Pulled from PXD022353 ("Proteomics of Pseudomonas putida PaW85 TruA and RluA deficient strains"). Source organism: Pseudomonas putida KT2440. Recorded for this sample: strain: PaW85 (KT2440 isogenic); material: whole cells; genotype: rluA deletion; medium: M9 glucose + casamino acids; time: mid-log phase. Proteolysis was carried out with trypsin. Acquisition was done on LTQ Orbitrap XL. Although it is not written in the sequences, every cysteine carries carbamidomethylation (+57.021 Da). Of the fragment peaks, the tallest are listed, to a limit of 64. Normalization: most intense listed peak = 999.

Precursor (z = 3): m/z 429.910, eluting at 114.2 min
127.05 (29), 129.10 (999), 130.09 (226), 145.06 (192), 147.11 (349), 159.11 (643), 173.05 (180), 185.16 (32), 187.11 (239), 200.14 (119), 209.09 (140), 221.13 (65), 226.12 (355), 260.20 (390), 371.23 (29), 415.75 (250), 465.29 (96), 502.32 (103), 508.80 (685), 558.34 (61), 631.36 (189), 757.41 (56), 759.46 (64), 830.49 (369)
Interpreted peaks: 147.11 y1+; 260.20 y2+; 502.32 y4+; 631.36 y5+; 759.46 y6+; 830.49 y7+; 415.75 y7++; 465.29 y8++; 508.80 y9++; 558.34 y10++; 173.05 b2+; 129.10 y1-H2O+; 130.09 y1-NH3+; 371.23 y3-H2O+; 145.06 a2+; 159.11 internal-VS-CO; 187.11 internal-VS; 200.14 internal-AK
Candidate: DGVSVAKEIELK (0.99)
Formula: C56H98N14O20 | Protein match: Chaperonin GroEL (groEL, Q88N55) | Location: 52-63 | Precursor neutral mass: 1286.708 Da | Stretches of unproven order: D1-G2, I9-E10